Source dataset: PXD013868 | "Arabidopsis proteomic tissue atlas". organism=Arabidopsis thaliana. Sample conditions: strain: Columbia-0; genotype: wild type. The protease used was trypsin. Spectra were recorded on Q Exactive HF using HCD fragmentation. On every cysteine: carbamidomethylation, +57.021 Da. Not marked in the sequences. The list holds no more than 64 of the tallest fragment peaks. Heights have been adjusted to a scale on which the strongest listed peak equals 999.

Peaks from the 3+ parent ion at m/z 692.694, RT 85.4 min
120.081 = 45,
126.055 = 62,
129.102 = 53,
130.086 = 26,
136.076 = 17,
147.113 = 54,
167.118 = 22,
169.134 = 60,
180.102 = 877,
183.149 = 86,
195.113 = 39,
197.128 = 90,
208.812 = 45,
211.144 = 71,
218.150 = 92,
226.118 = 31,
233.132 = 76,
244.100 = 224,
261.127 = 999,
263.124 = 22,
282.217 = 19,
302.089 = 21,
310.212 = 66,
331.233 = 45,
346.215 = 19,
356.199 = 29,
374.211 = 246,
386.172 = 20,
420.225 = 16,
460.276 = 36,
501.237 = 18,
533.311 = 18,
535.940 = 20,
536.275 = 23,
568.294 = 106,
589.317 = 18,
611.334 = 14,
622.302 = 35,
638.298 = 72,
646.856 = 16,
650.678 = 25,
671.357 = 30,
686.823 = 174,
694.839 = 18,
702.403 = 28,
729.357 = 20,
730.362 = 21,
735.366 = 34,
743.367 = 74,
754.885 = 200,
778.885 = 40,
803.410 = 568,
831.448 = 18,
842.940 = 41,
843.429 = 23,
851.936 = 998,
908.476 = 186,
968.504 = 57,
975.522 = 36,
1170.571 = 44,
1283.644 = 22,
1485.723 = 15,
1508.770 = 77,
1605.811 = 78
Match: LM[Oxidation]LPPPQISDHELEEIAK
Confidence: near certain
Modified residues: oxidation on M2
Elemental formula: C92H150N22O30S
Monoisotopic mass: 2075.0609 Da
Matched intensity: 68%
Backbone bonds with an ion: 14 of 17
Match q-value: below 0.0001
Annotation: y1 = 147.113, y2 = 218.150, y3 = 331.233, y4 = 460.276, y5 = 589.317, y6 = 702.403, y7 = 831.448, y8 = 968.504, y10 = 1170.571, y11 = 1283.644, y13 = 1508.770, y13 2+ = 754.885, y14 = 1605.811, y14 2+ = 803.410, y15 2+ = 851.936, y15 3+ = 568.294, y16 2+ = 908.476, b2 = 261.127, b3 = 374.211, y1-H2O = 129.102, y1-NH3 = 130.086, y15-NH3 2+ = 843.429, b2-CH4SO = 197.128, b3-CH4SO = 310.212, b3-H2O = 356.199, a2 = 233.132, a3 = 346.215, parent-CH4SO 3+ = 671.357, internal-PP-CO = 167.118, internal-LP-CO = 183.149, internal-PP = 195.113, internal-LP = 211.144, internal-PQ = 226.118, internal-PPPQ = 420.225, internal-PPPQI = 533.311